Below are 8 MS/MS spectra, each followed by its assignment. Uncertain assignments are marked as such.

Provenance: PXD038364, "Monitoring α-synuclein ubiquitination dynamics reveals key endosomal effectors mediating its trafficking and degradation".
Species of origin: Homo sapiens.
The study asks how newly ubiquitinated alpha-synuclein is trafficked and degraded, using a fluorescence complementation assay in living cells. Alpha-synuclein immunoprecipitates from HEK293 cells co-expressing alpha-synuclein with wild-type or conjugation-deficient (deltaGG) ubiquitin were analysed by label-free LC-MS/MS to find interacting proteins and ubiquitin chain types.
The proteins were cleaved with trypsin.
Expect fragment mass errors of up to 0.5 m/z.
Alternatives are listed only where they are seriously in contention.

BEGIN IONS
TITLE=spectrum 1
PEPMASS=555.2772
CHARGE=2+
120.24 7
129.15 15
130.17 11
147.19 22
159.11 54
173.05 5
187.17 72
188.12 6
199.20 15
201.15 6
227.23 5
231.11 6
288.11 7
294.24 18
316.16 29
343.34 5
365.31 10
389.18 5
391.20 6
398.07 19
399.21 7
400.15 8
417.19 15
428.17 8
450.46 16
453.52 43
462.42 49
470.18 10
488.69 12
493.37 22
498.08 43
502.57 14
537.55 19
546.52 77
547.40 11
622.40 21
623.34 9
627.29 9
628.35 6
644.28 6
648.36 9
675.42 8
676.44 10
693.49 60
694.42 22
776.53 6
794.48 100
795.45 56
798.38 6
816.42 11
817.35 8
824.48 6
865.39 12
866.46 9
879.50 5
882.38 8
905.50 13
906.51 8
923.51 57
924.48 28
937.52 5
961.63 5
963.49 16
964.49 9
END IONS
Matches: unidentified

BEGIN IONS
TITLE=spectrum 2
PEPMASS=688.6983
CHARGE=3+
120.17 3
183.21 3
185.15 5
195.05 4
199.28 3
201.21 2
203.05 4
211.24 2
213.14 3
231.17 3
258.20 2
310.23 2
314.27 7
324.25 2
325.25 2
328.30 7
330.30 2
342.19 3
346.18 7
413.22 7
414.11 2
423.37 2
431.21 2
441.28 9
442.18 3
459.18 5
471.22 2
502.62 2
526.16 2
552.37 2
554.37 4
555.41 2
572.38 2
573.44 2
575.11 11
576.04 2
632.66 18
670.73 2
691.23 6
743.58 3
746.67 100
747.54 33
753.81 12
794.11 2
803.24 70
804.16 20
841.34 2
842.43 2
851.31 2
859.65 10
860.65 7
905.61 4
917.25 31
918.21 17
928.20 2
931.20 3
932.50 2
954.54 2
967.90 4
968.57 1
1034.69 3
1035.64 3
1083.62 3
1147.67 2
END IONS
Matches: not identified

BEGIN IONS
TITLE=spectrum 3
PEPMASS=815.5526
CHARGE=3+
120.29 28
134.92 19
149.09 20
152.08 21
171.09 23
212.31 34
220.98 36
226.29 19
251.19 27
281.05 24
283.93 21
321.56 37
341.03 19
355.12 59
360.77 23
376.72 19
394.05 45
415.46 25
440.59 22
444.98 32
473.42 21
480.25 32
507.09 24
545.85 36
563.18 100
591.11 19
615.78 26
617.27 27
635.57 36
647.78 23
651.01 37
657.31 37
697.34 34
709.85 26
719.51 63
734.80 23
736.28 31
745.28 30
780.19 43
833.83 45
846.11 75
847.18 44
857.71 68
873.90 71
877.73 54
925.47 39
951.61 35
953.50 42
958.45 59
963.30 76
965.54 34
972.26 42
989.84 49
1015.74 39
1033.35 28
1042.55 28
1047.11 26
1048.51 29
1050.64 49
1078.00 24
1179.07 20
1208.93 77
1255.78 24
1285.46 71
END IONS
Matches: none found

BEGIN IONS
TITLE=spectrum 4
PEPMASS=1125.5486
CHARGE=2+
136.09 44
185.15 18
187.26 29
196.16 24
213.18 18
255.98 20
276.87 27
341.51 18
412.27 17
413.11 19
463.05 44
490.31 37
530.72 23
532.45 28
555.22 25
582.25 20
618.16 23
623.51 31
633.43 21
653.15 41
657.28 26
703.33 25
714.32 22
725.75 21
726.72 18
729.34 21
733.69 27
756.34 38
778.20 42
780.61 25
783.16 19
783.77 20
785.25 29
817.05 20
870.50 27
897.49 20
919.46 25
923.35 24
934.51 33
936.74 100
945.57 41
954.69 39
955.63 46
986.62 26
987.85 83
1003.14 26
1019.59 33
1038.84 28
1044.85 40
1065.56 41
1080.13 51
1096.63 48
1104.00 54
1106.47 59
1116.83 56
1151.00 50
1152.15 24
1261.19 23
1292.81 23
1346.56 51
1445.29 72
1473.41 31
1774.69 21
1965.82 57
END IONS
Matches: unidentified

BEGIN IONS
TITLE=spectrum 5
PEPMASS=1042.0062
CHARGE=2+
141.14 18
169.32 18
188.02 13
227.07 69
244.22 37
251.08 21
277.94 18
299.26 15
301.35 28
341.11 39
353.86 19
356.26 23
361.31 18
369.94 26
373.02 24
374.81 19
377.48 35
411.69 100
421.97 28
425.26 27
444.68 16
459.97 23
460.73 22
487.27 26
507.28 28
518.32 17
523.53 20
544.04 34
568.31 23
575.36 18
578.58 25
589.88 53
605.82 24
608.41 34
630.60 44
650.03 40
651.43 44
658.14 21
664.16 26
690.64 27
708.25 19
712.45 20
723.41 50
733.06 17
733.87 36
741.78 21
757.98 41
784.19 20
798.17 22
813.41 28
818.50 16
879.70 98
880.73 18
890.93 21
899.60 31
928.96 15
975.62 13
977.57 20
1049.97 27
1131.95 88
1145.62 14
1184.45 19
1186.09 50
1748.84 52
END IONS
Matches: none found

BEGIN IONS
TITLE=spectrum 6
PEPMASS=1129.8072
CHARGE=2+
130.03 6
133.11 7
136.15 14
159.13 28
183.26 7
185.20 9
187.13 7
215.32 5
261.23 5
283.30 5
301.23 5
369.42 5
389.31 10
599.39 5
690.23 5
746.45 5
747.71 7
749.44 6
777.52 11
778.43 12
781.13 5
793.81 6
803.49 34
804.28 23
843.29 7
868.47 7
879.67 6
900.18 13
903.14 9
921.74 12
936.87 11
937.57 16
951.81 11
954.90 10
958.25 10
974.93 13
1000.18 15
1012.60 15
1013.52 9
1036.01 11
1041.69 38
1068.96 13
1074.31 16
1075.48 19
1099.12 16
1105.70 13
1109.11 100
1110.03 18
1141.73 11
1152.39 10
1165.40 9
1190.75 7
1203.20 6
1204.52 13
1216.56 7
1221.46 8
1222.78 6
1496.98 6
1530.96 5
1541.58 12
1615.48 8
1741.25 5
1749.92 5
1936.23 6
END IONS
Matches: no confident match

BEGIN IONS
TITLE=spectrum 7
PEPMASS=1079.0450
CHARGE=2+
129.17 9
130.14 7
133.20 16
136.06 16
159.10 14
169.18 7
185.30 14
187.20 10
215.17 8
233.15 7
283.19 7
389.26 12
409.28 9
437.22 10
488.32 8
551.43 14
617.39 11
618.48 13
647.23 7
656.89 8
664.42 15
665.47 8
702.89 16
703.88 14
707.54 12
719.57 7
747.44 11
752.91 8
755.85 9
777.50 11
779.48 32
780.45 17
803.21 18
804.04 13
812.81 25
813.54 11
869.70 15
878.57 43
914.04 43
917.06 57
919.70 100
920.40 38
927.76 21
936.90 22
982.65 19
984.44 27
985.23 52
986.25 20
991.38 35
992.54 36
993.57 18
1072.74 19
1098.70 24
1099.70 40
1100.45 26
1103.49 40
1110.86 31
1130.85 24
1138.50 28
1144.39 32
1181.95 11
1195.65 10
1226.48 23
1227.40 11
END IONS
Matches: not identified

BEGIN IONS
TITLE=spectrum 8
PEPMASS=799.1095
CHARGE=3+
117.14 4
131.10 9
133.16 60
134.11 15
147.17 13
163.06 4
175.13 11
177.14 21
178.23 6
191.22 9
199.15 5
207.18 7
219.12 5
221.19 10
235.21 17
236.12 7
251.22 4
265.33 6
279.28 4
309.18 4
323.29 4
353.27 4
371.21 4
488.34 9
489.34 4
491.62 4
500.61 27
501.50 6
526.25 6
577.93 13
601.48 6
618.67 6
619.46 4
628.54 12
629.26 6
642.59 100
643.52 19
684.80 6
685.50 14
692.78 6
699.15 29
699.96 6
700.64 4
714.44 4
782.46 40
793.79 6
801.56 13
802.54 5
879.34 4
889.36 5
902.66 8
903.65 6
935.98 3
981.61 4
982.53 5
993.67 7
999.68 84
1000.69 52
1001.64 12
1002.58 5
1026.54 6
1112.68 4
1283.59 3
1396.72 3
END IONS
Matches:
1. [Gln->pyro-Glu]-QWLDLHLHQEIPTSLLILSR | 0.99
Molecular formula: C111H175N29O30
Protein: Mitochondrial proton/calcium exchanger protein (LETM1, O95202)
Position in protein: 400-419
Taxon: Homo sapiens
Fragment matches:
175.13: y1
488.34: y4
489.34: y4 M+1
500.61: y9(2+)
526.25: b4
577.93: b9(2+)
601.48: y5
642.59: b10(2+)
685.50: y12(2+)
699.15: b11(2+)
714.44: y6
801.56: y7
802.54: y7 M+1
902.66: y8
903.65: y8 M+1
981.61: y9-H2O
999.68: y9
1000.69: y9 M+1
1026.54: b8
1112.68: y10
1283.59: b10
1396.72: b11